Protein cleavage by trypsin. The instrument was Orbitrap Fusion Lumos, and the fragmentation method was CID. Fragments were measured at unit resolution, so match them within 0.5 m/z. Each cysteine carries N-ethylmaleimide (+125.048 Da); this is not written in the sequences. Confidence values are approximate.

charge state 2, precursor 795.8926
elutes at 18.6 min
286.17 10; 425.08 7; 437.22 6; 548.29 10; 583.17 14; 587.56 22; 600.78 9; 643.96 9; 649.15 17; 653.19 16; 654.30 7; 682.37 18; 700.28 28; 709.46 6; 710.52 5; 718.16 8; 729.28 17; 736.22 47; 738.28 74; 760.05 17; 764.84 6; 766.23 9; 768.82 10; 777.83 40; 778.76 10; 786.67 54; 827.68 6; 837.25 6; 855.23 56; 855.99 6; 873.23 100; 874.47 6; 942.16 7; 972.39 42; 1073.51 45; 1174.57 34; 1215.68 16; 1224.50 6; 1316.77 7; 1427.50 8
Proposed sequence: DGLMTTVHSTTATQK, 0.99
PTMs: none
Monoisotopic mass: 1589.7719 Da
Error: -0.8 ppm
Explained intensity: 77%
Bond coverage: 11 of 14
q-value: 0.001
Specificity: one end was not made by the enzyme
Order taken from the database: G2-L3, T11-A12, Q14-K15
Peaks accounted for: 873.23 y8; 738.28 y14^2+; 855.23 b8; 786.67 prec-H2O^2+; 736.22 y7; 1073.51 y10; 972.39 y9; 1174.57 y11; 700.28 b7-H2O; 587.56 y11^2+; 649.15 y6; 729.28 y14-H2O^2+; 653.19 y12^2+; 1215.68 b12; 286.17 b3; 548.29 y5; 718.16 b7; 1427.50 b14-NH3; 1316.77 b13; 942.16 b9; 437.22 y8^2+; 837.25 b8-H2O